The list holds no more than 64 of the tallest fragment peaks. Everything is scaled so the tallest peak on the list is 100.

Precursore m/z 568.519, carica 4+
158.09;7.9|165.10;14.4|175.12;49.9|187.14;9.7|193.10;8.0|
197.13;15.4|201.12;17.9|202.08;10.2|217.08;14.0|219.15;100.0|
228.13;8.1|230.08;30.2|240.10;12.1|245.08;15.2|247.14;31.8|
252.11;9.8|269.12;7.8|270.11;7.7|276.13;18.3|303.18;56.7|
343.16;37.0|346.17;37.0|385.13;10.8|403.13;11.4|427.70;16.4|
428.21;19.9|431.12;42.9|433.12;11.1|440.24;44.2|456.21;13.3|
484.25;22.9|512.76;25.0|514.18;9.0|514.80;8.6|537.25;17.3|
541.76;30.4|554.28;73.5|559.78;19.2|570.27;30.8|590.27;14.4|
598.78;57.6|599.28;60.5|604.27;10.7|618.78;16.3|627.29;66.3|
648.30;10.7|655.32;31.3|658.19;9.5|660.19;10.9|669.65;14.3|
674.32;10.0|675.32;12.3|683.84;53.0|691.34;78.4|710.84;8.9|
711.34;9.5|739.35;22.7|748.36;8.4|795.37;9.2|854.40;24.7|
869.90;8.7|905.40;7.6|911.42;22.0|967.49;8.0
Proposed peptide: VFQGTDEQLND[Carbamidomethyl]LYHNHQR
Estimated probability: 0.45
Other candidates: VFQGTDE[Carbamidomethyl]QLNDLYHNHQR - 0.20
Measured neutral mass: 2270.047 Da
Peak assignments under the best match:
158.09;7.9 "y1-17"|165.10;14.4 "?"|175.12;49.9 "y1"|187.14;9.7 "?"|193.10;8.0 "?"|
197.13;15.4 "?"|201.12;17.9 "?"|202.08;10.2 "?"|217.08;14.0 "internal-TD"|219.15;100.0 "a2"|
228.13;8.1 "internal-LN"|230.08;30.2 "?"|240.10;12.1 "?"|245.08;15.2 "internal-DE"|247.14;31.8 "b2"|
252.11;9.8 "internal-HN"|269.12;7.8 "?"|270.11;7.7 "?"|276.13;18.3 "internal-FQ"|303.18;56.7 "y2"|
343.16;37.0 "?"|346.17;37.0 "y5(2+)"|385.13;10.8 "?"|403.13;11.4 "?"|427.70;16.4 "y6(2+)"|
428.21;19.9 "?"|431.12;42.9 "?"|433.12;11.1 "?"|440.24;44.2 "y3"|456.21;13.3 "?"|
484.25;22.9 "y7(2+)"|512.76;25.0 "?"|514.18;9.0 "?"|514.80;8.6 "?"|537.25;17.3 "y4-17"|
541.76;30.4 "?"|554.28;73.5 "y4"|559.78;19.2 "?"|570.27;30.8 "y8(2+)"|590.27;14.4 "?"|
598.78;57.6 "?"|599.28;60.5 "?"|604.27;10.7 "?"|618.78;16.3 "y9-17(2+)"|627.29;66.3 "y9(2+)"|
648.30;10.7 "b6"|655.32;31.3 "?"|658.19;9.5 "?"|660.19;10.9 "?"|669.65;14.3 "?"|
674.32;10.0 "y5-17"|675.32;12.3 "y10-17(2+)"|683.84;53.0 "y10(2+)"|691.34;78.4 "y5"|710.84;8.9 "?"|
711.34;9.5 "?"|739.35;22.7 "y11-17(2+)"|748.36;8.4 "?"|795.37;9.2 "?"|854.40;24.7 "y6"|
869.90;8.7 "y13(2+)"|905.40;7.6 "b8"|911.42;22.0 "y14-18(2+)"|967.49;8.0 "y7"

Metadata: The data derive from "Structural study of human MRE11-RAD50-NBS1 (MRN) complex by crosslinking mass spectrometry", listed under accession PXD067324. Sample source (organism): Homo sapiens. MRN (Expi293F) with 80 bp dsDNA, ATP and ATM crosslinked with BS3, SDS-PAGE, in-gel trypsin digestion, C18 StageTips; EASY-nLC 1200 55 cm C18 column, Orbitrap Exploris 480 DDA top10, stepped HCD; xiSEARCH crosslink search. Conditions of this sample: material: purified recombinant MRN complex with ATM and DNA; strain: Expi293F (expression host); treatment: BS3 crosslinking with 80 bp dsDNA, ATP and ATM; extract: in-gel trypsin digest. Protease for the digest: trypsin. Acquired on Orbitrap Exploris 480. Where isotope peaks gave a fragment's charge, it was converted to its singly charged m/z.